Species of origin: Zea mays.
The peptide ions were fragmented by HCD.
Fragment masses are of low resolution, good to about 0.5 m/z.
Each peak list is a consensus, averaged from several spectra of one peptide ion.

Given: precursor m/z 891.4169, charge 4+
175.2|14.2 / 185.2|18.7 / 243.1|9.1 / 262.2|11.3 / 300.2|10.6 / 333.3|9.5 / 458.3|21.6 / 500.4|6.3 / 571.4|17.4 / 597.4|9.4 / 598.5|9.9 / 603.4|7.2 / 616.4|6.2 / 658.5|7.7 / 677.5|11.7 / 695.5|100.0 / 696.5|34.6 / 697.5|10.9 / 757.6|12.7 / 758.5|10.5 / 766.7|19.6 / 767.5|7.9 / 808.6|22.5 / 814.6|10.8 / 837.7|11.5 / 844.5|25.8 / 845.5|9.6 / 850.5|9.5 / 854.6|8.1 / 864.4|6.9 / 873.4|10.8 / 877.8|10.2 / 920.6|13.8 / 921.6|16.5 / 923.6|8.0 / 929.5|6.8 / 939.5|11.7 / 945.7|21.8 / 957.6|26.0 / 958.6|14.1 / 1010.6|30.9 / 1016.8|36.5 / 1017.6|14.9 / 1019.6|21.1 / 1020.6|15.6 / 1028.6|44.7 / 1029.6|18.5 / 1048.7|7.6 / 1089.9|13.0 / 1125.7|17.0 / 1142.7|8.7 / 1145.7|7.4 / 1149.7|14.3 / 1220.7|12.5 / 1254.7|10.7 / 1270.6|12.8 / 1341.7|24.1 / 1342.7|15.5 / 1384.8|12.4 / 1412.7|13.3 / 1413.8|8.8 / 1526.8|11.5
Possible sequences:
  DKVDPSDSIALENFAADTFNASEDSDIPSLNHK (very high, 99%)
Modified residues: none | Intensity explained: 65% | Bonds covered: 18 of 32 | Residues whose order the peaks leave open: D1-D4, P5-S8, A15-F19, S29-K33
Fragment ions: 458.3 [b4]; 571.4 [b11^2]; 598.5 [y5]; 677.5 [y6-H2O]; 695.5 [y6]; 696.5 [y6 iso1]; 757.6 [b7 or b14-H2O^2]; 766.7 [b14^2]; 808.6 [y7]; 837.7 [b16^2 or y15^2]; 844.5 [b8]; 845.5 [b8 iso1]; 923.6 [y8]; 929.5 [a9]; 939.5 [b9-H2O]; 945.7 [y17^2 or b18^2]; 957.6 [b9]; 958.6 [b9 iso1]; 1010.6 [y9]; 1016.8 [y19^2]; 1028.6 [b10]; 1029.6 [b10 iso1]; 1125.7 [y10]; 1254.7 [y11]; 1270.6 [b12]; 1341.7 [y12]; 1342.7 [y12 iso1]; 1384.8 [b13]; 1412.7 [y13]; 1413.8 [y13 iso1]; 1526.8 [y14]